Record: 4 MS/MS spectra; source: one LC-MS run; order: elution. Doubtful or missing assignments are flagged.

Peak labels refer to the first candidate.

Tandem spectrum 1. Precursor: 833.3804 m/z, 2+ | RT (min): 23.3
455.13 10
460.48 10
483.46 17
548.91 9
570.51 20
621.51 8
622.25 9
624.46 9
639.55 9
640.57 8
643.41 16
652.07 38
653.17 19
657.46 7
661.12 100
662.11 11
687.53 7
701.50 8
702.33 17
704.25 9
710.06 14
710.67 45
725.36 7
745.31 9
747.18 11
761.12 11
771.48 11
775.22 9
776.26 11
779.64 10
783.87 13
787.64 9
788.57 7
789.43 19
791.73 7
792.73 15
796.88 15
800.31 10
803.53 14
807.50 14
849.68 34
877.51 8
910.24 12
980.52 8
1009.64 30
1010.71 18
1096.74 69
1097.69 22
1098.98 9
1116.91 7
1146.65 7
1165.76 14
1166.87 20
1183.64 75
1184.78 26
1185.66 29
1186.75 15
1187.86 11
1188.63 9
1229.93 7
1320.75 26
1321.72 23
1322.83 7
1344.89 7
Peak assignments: none made
Proposed sequence: none found
Neutral mass: 1664.746 Da

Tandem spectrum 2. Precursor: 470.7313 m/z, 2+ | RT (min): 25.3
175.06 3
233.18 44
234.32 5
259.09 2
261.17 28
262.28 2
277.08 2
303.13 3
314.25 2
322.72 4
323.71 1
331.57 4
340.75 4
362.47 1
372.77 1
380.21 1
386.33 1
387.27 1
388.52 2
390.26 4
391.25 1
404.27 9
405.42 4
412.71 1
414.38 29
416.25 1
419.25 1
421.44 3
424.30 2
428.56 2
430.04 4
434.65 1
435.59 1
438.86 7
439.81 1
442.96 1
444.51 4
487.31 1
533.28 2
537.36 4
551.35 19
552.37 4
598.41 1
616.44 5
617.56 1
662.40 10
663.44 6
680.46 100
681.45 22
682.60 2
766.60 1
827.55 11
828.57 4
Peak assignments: 175.06 is y1, 303.13 is y2, 404.27 is y3, 551.35 is y4, 680.46 is y5, 340.75 is y5^2, 827.55 is y6, 414.38 is y6^2, 261.17 is b2, 390.26 is b3, 537.36 is b4, 533.28 is y4-H2O, 662.40 is y5-H2O, 233.18 is a2, 391.25 is b3 iso1, 552.37 is y4 iso1, 681.45 is y5 iso1, 828.57 is y6 iso1
Proposed sequence: LFEM[Oxidation]TQR
How sure: very strong, 99%
Alternatives: none
PTMs: oxidation on M4
Formula: C40H65N11O13S
Explained intensity: 79%
Neutral mass: 939.448 Da

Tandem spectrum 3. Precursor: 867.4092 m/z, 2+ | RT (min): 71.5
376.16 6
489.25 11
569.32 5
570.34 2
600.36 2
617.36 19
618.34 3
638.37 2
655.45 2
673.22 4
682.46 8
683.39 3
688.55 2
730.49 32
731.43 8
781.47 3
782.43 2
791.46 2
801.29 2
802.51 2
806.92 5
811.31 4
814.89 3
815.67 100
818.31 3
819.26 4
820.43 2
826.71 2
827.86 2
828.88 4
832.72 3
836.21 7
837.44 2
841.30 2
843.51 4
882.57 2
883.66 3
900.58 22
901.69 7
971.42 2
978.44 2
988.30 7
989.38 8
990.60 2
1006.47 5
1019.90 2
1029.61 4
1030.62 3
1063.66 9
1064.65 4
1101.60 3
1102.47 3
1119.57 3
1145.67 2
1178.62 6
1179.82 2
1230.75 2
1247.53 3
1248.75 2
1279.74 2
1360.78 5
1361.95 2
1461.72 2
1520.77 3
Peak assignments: 569.32 is y5, 682.46 is y6, 781.47 is y7, 882.57 is y8, 1029.61 is y9, 730.49 is y13^2, 570.34 is y5 iso1, 683.39 is y6 iso1, 1030.62 is y9 iso1
Proposed sequence: LC[Carbamidomethyl]DSNDFTVLGDIHK
How sure: strong, 90%
Alternatives: none
PTMs: carbamidomethylation on C2
Formula: C74H116N20O26S
Explained intensity: 16%
Neutral mass: 1732.804 Da

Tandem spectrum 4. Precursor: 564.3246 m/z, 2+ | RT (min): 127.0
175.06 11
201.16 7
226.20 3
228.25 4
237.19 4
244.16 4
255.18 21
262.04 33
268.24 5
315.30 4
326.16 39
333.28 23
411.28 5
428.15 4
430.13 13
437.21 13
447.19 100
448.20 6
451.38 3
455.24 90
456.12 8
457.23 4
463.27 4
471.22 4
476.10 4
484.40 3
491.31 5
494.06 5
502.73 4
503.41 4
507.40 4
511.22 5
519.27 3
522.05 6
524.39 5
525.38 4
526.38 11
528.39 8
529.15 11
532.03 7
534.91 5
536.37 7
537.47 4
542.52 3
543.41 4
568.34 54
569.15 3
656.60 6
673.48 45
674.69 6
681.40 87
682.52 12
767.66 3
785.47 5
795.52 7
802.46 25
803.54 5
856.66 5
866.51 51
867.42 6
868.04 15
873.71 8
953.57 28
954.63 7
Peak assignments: none made
Proposed sequence: none found
Neutral mass: 1126.635 Da

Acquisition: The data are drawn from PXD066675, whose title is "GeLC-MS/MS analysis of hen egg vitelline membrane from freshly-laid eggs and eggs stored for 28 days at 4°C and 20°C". In terms of species, the sample is from Gallus gallus. Recorded for this sample: strain: Lohmann Tradition laying hens; material: egg vitelline membrane; time: 28 days storage; treatment: storage at 4 °C. The enzyme used for digestion was trypsin. Mass spectrometer used: LTQ Orbitrap Velos. Fragment m/z values are accurate only to about 0.5.